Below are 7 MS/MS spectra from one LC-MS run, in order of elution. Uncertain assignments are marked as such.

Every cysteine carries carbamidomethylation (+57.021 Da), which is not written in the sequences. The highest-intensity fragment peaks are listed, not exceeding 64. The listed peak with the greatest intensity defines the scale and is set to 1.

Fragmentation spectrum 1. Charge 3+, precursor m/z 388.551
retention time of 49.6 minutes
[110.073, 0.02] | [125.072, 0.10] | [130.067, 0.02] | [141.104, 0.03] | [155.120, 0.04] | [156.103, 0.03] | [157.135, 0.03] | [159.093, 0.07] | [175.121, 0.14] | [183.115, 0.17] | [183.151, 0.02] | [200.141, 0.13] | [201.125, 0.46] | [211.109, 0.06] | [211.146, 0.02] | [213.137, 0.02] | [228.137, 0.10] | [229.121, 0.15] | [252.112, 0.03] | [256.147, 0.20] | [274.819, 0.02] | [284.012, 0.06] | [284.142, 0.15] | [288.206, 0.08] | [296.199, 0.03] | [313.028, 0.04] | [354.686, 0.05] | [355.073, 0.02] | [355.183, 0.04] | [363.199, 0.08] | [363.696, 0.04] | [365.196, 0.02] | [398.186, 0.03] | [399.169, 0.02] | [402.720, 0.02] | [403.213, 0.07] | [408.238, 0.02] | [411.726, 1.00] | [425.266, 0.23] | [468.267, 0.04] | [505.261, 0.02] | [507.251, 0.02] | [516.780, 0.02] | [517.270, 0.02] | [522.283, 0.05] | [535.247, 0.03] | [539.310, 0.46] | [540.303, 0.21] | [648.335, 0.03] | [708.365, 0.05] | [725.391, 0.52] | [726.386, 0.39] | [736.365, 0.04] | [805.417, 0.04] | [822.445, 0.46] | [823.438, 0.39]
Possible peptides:
1. LN(deam)IPWNHIR - 99%
Cleavages seen: 7 of 8 | Protein match: L-aminoadipate-semialdehyde dehydrogenase-phosphopantetheinyl transferase (AASDHPPT, Q9NRN7) | Protein's organism: Homo sapiens | Measured neutral mass: 1162.631 Da
What each peak is: {"175.12": "y1+ +R", "288.21": "y2+ +I", "425.27": "y3+ +H", "213.14": "y3++", "539.31": "y4+ +N", "725.39": "y5+ +W", "363.20": "y5++", "822.45": "y6+ +P", "411.73": "y6++", "274.82": "y6+++", "468.27": "y7++ +I", "229.12": "b2+ +LN(deam)", "408.24": "y3-NH3+", "522.28": "y4-NH3+", "708.37": "y5-NH3+", "354.69": "y5-NH3++", "805.42": "y6-NH3+", "403.21": "y6-NH3++", "517.27": "y8-NH3++", "211.11": "b2-H2O+", "201.13": "a2+", "183.15": "internal IP-CO", "211.15": "internal IP", "252.11": "internal NH", "256.15": "internal PW-CO", "284.14": "internal PW", "365.20": "internal NHI", "398.19": "internal PWN", "535.25": "internal PWNH", "648.34": "internal PWNHI", "110.07": "imm H", "159.09": "imm W"}

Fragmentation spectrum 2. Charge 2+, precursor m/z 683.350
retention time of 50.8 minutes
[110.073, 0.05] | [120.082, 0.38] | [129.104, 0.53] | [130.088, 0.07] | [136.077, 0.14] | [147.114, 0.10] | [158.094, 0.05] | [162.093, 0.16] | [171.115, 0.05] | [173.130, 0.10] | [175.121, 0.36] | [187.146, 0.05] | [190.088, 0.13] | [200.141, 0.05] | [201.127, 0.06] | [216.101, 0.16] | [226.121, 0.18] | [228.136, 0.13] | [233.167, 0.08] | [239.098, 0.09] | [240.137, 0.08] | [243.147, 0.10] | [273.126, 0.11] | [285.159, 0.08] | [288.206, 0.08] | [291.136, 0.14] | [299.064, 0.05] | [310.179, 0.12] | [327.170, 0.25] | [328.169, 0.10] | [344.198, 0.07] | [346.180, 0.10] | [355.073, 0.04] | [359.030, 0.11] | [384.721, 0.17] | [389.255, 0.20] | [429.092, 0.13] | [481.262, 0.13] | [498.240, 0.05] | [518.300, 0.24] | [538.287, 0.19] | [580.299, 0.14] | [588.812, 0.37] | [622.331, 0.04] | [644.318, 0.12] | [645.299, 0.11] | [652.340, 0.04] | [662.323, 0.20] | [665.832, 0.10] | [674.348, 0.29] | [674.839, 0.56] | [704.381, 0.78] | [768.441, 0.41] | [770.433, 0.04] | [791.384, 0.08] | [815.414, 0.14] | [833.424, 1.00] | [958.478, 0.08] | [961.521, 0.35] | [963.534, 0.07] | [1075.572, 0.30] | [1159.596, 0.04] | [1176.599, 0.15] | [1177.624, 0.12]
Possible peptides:
1. (ac)-FTNKEWETIR - 99%
Cleavages seen: 9 of 9 | Protein match: L-aminoadipate-semialdehyde dehydrogenase-phosphopantetheinyl transferase (AASDHPPT, Q9NRN7) | Protein's organism: Homo sapiens | Measured neutral mass: 1364.685 Da
What each peak is: {"175.12": "y1+ +R", "288.21": "y2+ +I", "389.26": "y3+ +T", "518.30": "y4+ +E", "704.38": "y5+ +W", "833.42": "y6+ +E", "961.52": "y7+ +K", "481.26": "y7++", "1075.57": "y8+ +N", "538.29": "y8++", "588.81": "y9++ +T", "190.09": "b1+ +(ac)-F", "291.14": "b2+ +T", "662.32": "b5+ +NKE", "158.09": "y1-NH3+", "815.41": "y6-H2O+", "1159.60": "y9-NH3+", "580.30": "y9-NH3++", "273.13": "b2-H2O+", "645.30": "b5-NH3+", "162.09": "a1+", "674.35": "p-H2O++", "674.84": "p-NH3++", "216.10": "internal TN", "243.15": "internal NK", "344.20": "internal TNK", "120.08": "imm F"}

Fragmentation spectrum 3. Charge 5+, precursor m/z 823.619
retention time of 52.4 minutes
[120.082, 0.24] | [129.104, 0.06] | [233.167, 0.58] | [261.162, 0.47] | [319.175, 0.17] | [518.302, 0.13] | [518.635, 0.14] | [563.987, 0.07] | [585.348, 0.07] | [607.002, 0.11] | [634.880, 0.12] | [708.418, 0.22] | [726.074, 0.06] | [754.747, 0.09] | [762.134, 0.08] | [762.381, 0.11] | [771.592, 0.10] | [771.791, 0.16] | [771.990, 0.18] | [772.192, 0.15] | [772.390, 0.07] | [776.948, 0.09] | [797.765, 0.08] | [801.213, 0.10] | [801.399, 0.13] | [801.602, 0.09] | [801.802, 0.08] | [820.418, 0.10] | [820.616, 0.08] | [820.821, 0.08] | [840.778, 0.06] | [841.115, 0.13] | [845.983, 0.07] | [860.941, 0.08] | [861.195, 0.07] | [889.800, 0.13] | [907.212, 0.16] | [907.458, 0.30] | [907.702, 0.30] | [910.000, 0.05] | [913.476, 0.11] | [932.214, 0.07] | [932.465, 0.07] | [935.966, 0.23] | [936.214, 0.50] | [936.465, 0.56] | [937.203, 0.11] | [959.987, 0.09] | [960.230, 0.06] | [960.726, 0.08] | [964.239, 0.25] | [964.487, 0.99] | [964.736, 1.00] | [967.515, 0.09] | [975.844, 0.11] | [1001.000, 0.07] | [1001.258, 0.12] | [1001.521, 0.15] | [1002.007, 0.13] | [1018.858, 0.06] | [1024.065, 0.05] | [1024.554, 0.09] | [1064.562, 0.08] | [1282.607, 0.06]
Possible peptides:
1. LFLDGEEEKEWAFEESKIDEHHFVAVALRKPDGSR - 90%
Cleavages seen: 15 of 34 | Protein match: L-aminoadipate-semialdehyde dehydrogenase-phosphopantetheinyl transferase (AASDHPPT, Q9NRN7) | Protein's organism: Homo sapiens | Measured neutral mass: 4113.059 Da
What each peak is: {"319.18": "y3+ +GSR", "585.35": "y11++", "634.88": "y12++ +V", "708.42": "y13++ +F", "776.95": "y14++ +H", "518.30": "y14+++", "563.99": "y15+++ +H", "910.00": "y16++ +E", "607.00": "y16+++", "967.52": "y17++ +D", "1024.07": "y18++ +I", "754.75": "y20+++ +SK", "797.77": "y21+++ +E", "840.78": "y22+++ +E", "889.80": "y23+++ +F", "913.48": "y24+++ +A", "771.59": "y33^5", "261.16": "b2+ +LF", "233.17": "a2+", "120.08": "imm F", "518.64": "y14+++ isotope", "771.79": "y33^5 isotope", "771.99": "y33^5 2nd isotope", "772.19": "y33^5 3rd isotope", "841.12": "y22+++ isotope"}

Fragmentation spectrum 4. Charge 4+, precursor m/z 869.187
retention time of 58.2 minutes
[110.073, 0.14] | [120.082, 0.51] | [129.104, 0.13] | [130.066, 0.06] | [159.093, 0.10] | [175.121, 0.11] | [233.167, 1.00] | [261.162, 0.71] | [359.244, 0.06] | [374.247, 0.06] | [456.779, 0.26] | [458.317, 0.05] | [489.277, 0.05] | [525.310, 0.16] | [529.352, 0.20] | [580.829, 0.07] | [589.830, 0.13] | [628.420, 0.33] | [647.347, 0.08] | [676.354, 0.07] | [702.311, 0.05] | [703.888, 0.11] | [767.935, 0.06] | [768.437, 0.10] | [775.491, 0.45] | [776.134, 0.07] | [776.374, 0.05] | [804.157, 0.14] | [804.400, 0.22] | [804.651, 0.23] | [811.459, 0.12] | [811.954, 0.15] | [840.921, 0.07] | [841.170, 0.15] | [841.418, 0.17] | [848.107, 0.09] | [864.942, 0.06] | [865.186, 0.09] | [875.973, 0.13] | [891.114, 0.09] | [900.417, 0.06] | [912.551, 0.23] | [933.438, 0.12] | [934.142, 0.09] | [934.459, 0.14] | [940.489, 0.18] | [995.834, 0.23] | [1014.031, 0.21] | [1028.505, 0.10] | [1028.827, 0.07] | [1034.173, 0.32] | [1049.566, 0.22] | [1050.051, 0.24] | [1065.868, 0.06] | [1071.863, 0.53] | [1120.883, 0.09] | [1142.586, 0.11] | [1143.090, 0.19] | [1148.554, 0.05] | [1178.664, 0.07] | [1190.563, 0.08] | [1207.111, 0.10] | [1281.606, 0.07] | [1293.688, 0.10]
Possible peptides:
1. LFLDGEEEKEWAFEESKIDEHHFVAVALR - 99%
Cleavages seen: 24 of 28 | Protein match: L-aminoadipate-semialdehyde dehydrogenase-phosphopantetheinyl transferase (AASDHPPT, Q9NRN7) | Protein's organism: Homo sapiens | Measured neutral mass: 3472.719 Da
What each peak is: {"175.12": "y1+ +R", "359.24": "y3+ +AL", "458.32": "y4+ +V", "529.35": "y5+ +A", "628.42": "y6+ +V", "775.49": "y7+ +F", "912.55": "y8+ +H", "456.78": "y8++", "525.31": "y9++ +H", "1178.66": "y10+ +E", "589.83": "y10++", "1293.69": "y11+ +D", "647.35": "y11++", "703.89": "y12++ +I", "767.94": "y13++ +K", "811.46": "y14++ +S", "875.97": "y15++ +E", "940.49": "y16++ +E", "1014.03": "y17++ +F", "676.35": "y17+++", "1049.57": "y18++ +A", "1142.59": "y19++ +W", "1207.11": "y20++ +E", "995.83": "y25+++", "1034.17": "y26+++ +D", "1071.86": "y27+++ +L", "1120.88": "y28+++ +F", "840.92": "y28++++", "261.16": "b2+ +LF", "374.25": "b3+ +L", "489.28": "b4+ +D", "933.44": "b8+", "1190.56": "b10+ +KE", "1148.55": "b19++", "1281.61": "b21++ +EH", "900.42": "b22+++ +H", "580.83": "y10-H2O++", "233.17": "a2+", "864.94": "p-NH3++++", "110.07": "imm H", "120.08": "imm F", "159.09": "imm W", "768.44": "y13++ isotope", "811.95": "y14++ isotope", "841.17": "y28++++ isotope", "841.42": "y28++++ 2nd isotope", "865.19": "p-NH3++++ isotope", "1143.09": "y19++ isotope"}

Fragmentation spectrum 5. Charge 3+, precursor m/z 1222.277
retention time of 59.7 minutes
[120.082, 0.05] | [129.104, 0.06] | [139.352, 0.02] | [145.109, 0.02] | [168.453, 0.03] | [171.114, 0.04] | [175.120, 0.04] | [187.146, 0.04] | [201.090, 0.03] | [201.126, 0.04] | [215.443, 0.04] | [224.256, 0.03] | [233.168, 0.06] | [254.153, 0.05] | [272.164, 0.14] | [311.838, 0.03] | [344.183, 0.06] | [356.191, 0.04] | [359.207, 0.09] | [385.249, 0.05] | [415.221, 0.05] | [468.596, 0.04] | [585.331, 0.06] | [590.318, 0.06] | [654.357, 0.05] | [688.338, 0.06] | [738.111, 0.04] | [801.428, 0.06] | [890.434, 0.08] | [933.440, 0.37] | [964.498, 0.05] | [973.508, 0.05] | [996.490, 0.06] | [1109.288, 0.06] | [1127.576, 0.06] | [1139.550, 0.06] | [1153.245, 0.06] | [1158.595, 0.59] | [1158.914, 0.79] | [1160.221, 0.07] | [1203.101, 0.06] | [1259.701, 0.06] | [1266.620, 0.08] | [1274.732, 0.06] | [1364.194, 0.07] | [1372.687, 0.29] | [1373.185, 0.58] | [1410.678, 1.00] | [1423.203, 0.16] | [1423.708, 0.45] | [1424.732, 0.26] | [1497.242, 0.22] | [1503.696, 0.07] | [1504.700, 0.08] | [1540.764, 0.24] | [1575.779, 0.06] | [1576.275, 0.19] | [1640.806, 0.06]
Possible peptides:
1. AVTLEASFTPDSQFIMIGSEDGKIHVWN(deam)GESGIK - 80%
2. AVTLEASFTPDSQ(deam)FIMIGSEDGKIHVWNGESGIK - 10%
The fragments leave the site open.
Protein match: WD repeat-containing protein 82 (WDR82, Q6UXN9) | Protein's organism: Homo sapiens | Measured neutral mass: 3663.809 Da
What each peak is for the leading candidate: {"590.32": "y6+", "1127.58": "y10+", "1373.19": "y25++", "1423.71": "y26++ +T", "1497.24": "y27++ +F", "1576.28": "y29++ +AS", "1640.81": "y30++ +E", "171.11": "b2+ +AV", "272.16": "b3+ +T", "385.25": "b4+ +L", "585.33": "b6+ +EA", "129.10": "y1-H2O+", "1364.19": "y25-H2O++", "254.15": "b3-H2O+", "654.36": "b7-H2O+", "801.43": "b8-H2O+", "415.22": "internal TLEA", "688.34": "internal PDSQFI", "120.08": "imm F"}

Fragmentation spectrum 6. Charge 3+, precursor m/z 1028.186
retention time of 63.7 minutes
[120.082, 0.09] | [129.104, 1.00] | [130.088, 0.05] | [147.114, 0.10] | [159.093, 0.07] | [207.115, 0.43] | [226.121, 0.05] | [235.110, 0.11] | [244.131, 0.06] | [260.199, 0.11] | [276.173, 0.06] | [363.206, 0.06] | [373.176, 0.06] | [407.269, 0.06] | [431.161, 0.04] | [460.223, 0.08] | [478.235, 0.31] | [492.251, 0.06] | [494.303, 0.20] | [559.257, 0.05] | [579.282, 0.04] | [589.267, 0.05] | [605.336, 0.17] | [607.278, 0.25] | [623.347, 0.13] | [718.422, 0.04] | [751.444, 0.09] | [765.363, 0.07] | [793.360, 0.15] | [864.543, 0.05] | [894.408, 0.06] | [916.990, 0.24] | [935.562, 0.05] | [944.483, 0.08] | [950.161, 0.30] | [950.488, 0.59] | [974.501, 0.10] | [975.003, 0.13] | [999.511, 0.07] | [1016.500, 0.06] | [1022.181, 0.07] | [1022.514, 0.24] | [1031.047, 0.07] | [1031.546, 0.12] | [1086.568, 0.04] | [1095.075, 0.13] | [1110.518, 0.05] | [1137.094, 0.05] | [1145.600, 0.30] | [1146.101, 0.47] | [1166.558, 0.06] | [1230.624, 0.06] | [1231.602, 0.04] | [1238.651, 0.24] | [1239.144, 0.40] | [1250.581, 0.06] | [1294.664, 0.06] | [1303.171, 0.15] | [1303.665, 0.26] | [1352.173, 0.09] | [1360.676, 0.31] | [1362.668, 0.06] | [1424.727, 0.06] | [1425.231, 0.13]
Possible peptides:
1. SFKDEWTQLDMFYRNWALKESFIK - 99%
Cleavages seen: 16 of 23 | Protein match: L-aminoadipate-semialdehyde dehydrogenase-phosphopantetheinyl transferase (AASDHPPT, Q9NRN7) | Protein's organism: Homo sapiens | Measured neutral mass: 3081.536 Da
What each peak is: {"147.11": "y1+ +K", "260.20": "y2+ +I", "407.27": "y3+ +F", "494.30": "y4+ +S", "623.35": "y5+ +E", "751.44": "y6+ +K", "935.56": "y8+ +AL", "916.99": "y14++", "974.50": "y15++ +D", "1031.05": "y16++ +L", "1095.08": "y17++ +Q", "1145.60": "y18++ +T", "1238.65": "y19++ +W", "1303.17": "y20++ +E", "1360.68": "y21++ +D", "1424.73": "y22++ +K", "235.11": "b2+ +SF", "363.21": "b3+ +K", "478.24": "b4+ +D", "607.28": "b5+ +E", "793.36": "b6+ +W", "894.41": "b7+ +T", "1250.58": "b10+ +QLD", "1166.56": "b18++", "129.10": "y1-H2O+", "130.09": "y1-NH3+", "605.34": "y5-H2O+", "1086.57": "y17-NH3++", "1137.09": "y18-NH3++", "1352.17": "y21-NH3++", "460.22": "b4-H2O+", "589.27": "b5-H2O+", "207.12": "a2+", "579.28": "a5+", "765.36": "a6+", "1022.18": "p-H2O+++", "1022.51": "p-NH3+++", "244.13": "internal KD", "276.17": "internal FK", "373.18": "internal KDE", "431.16": "internal DEW", "492.25": "internal KESF", "559.26": "internal KDEW", "120.08": "imm F", "159.09": "imm W", "975.00": "y15++ isotope", "1031.55": "y16++ isotope", "1146.10": "y18++ isotope", "1239.14": "y19++ isotope", "1303.67": "y20++ isotope", "1425.23": "y22++ isotope"}

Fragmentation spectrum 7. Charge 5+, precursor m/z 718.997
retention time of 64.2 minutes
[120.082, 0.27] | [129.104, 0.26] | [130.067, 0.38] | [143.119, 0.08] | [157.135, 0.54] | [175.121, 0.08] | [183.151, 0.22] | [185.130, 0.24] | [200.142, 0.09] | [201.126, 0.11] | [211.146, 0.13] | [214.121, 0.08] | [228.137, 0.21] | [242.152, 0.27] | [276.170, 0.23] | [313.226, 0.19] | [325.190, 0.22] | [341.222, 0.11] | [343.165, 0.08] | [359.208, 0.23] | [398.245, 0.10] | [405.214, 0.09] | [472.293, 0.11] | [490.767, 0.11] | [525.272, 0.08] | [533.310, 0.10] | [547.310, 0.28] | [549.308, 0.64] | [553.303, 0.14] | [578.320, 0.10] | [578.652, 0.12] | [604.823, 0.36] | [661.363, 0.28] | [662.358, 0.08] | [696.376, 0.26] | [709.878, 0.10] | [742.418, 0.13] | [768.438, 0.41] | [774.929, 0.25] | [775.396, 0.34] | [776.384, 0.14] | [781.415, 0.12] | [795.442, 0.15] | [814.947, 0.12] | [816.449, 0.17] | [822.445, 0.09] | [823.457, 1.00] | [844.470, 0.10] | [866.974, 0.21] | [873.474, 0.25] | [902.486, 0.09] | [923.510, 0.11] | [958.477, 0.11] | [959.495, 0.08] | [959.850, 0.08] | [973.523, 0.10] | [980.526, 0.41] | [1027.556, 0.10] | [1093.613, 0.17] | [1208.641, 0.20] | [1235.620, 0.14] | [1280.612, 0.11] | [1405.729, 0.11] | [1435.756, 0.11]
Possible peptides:
1. AIGVGLGFELQRLEFDLSPLNLDIGQVYKETR - 99%
Cleavages seen: 22 of 31 | Protein match: L-aminoadipate-semialdehyde dehydrogenase-phosphopantetheinyl transferase (AASDHPPT, Q9NRN7) | Protein's organism: Homo sapiens | Measured neutral mass: 3589.949 Da
What each peak is: {"175.12": "y1+ +R", "276.17": "y2+ +T", "405.21": "y3+ +E", "533.31": "y4+ +K", "696.38": "y5+ +Y", "795.44": "y6+ +V", "923.51": "y7+ +Q", "980.53": "y8+ +G", "490.77": "y8++", "1093.61": "y9+ +I", "547.31": "y9++", "1208.64": "y10+ +D", "604.82": "y10++", "661.36": "y11++ +L", "774.93": "y13++ +LN", "823.46": "y14++ +P", "549.31": "y14+++", "866.97": "y15++ +S", "578.32": "y15+++", "1027.56": "y26+++", "185.13": "b2+ +AI", "242.15": "b3+ +G", "341.22": "b4+ +V", "398.25": "b5+ +G", "844.47": "b9+", "742.42": "b14++", "873.47": "b16++ +FD", "709.88": "y12-NH3++", "814.95": "y14-NH3++", "157.14": "a2+", "313.23": "a4+", "183.15": "internal PL-CO", "200.14": "internal LN-CO", "201.13": "internal LS", "211.15": "internal PL", "214.12": "internal GVG", "228.14": "internal LN", "325.19": "internal PLN", "343.17": "internal NLD", "553.30": "internal PLNLD", "120.08": "imm F", "578.65": "y15+++ isotope"}

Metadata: Organism: Homo sapiens. Proteolysis: trypsin. Fragmentation mode: HCD.